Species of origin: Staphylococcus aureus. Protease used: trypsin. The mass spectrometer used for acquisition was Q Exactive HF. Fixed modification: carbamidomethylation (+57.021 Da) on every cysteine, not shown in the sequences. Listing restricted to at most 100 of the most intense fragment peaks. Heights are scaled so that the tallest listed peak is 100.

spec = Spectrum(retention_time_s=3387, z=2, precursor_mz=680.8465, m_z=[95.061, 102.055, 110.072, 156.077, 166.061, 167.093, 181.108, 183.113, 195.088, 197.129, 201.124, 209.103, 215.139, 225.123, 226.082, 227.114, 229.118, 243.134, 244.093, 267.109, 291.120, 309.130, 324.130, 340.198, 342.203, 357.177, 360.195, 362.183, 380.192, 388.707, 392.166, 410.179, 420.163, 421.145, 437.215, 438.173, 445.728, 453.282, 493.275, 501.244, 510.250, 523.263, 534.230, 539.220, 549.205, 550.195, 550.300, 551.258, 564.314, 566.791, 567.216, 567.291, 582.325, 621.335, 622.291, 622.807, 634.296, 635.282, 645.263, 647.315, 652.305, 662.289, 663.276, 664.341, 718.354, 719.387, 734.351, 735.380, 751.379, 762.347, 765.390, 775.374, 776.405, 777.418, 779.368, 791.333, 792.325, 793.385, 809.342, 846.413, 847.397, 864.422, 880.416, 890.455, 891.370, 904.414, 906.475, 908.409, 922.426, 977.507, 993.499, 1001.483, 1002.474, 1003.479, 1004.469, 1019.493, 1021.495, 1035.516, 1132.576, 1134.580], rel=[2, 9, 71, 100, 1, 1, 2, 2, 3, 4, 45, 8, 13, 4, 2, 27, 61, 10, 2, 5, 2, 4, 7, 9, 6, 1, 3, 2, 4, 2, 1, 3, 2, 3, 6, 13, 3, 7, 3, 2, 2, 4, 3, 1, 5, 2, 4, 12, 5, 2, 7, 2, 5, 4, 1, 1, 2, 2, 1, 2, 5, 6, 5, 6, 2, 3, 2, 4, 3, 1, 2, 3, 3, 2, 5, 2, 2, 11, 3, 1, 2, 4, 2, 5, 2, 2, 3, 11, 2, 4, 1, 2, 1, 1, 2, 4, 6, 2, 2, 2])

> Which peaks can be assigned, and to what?
y1 +H = 156.077, y2 +A = 227.114, y3 +L = 340.198, y4 +I = 453.282, y5 +E = 582.325, y6 +H = 719.387, y6(2+) = 360.195, y7 +G = 776.405, y7(2+) = 388.707, y8 +N = 890.455, y8(2+) = 445.728, y9 +E = 1019.493, y9(2+) = 510.250, y10 +L = 1132.576, y10(2+) = 566.791, b2 +VE = 229.118, b3 +L = 342.203, b7 = 779.368, b8 +E = 908.409, b9 +I = 1021.495, b10 +L = 1134.580, y2-H2O = 209.103, y5-H2O = 564.314, y8-NH3(2+) = 437.215, y9-H2O = 1001.483, y9-NH3 = 1002.474, y9-H2O(2+) = 501.244, b7-NH3 = 762.347, b9-H2O = 1003.479, b9-NH3 = 1004.469, a2 = 201.124, a7 = 751.379, a8 = 880.416, a9 = 993.499, internal-GH-CO = 167.093, internal-GH = 195.088, internal-EL-CO = 215.139, internal-EL-H2O = 225.123, internal-EN-H2O = 226.082, internal-EL = 243.134, internal-EN = 244.093, internal-HE = 267.109, internal-NGH = 309.130, internal-GHE = 324.130, internal-LEN = 357.177, internal-HEI-H2O = 362.183, internal-HEI = 380.192, internal-ENGH = 438.173, internal-HEIL = 493.275, immonium E = 102.055, immonium H = 110.072, y10(2+) M+1 = 567.291

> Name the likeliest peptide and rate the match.
VELENGHEILAH (secure, 99%)